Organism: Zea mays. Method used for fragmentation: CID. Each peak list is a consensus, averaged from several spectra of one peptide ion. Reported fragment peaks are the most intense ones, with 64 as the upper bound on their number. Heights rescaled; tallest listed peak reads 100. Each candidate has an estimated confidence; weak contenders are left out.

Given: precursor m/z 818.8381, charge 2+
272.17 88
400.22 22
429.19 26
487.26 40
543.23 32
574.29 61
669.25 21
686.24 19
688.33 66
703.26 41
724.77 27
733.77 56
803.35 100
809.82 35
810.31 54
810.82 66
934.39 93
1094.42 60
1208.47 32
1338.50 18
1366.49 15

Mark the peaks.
[(272.17, "y2"), (400.22, "y3"), (487.26, "y4"), (574.29, "y5"), (688.33, "y6"), (803.35, "y7"), (934.39, "y8"), (1094.42, "y9"), (1208.47, "y10"), (669.25, "y11 2+"), (733.77, "y12 2+"), (429.19, "b4"), (543.23, "b5"), (703.26, "b6"), (724.77, "y12-H2O 2+"), (686.24, "b6-NH3"), (809.82, "precursor-H2O 2+"), (810.31, "precursor-NH3 2+"), (810.82, "precursor-NH3 2+ 13C")]

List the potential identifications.
AVEENC[Carbamidomethyl]MDNSSQPR (99%)

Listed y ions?
y2, y3, y4, y5, y6, y7, y8, y9, y10, y11 and y12.

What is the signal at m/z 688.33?
Identity of m/z 688.33: y6 - the last 6 residues (NSSQPR), charge 1+.

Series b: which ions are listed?
b4, b5 and b6.

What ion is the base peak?
The annotation at m/z 803.35 is y7, which stands for the last 7 residues (DNSSQPR), charge 1+.